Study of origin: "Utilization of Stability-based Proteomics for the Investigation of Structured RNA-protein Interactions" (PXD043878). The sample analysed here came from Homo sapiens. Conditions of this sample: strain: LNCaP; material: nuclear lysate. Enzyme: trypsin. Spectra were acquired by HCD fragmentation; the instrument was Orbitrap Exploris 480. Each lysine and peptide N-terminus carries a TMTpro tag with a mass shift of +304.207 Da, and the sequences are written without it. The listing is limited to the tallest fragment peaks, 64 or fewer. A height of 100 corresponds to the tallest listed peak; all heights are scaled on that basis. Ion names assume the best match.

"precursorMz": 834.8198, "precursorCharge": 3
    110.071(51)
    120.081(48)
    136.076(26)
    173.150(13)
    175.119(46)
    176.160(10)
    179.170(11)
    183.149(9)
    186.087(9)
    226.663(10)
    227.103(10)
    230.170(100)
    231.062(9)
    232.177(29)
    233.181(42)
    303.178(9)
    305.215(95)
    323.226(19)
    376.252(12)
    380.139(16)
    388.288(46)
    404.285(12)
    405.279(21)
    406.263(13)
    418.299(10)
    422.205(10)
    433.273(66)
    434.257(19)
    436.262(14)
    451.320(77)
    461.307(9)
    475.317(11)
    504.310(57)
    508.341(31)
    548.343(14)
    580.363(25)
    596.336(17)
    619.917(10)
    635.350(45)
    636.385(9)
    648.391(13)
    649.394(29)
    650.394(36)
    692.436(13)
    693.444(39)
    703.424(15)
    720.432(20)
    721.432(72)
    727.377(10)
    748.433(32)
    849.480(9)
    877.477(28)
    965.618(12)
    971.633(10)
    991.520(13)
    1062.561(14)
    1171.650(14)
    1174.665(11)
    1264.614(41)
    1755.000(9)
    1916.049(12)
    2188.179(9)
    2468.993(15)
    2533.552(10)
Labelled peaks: 451.320 -> y1 | 580.363 -> y2 | 693.444 -> y3 | 619.917 -> y5++ | 1755.000 -> y10 | 433.273 -> b1 | 504.310 -> b2 | 635.350 -> b3 | 748.433 -> b4 | 877.477 -> b5 | 991.520 -> b6 | 1062.561 -> b7 | 1264.614 -> b9 | 405.279 -> a1 | 849.480 -> a5 | 305.215 -> cleaved tag
Proposed peptide: QAMLENASDIKLEK (secure, 99%)
Molecular formula: C91[13C]21H191N21[15N]6O33S; Calculated mass: 2501.4345 Da; Precursor error: +1.2 ppm; Bond coverage: 11 of 13; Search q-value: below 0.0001; Order not shown by the fragments: S8-D9, I10-K11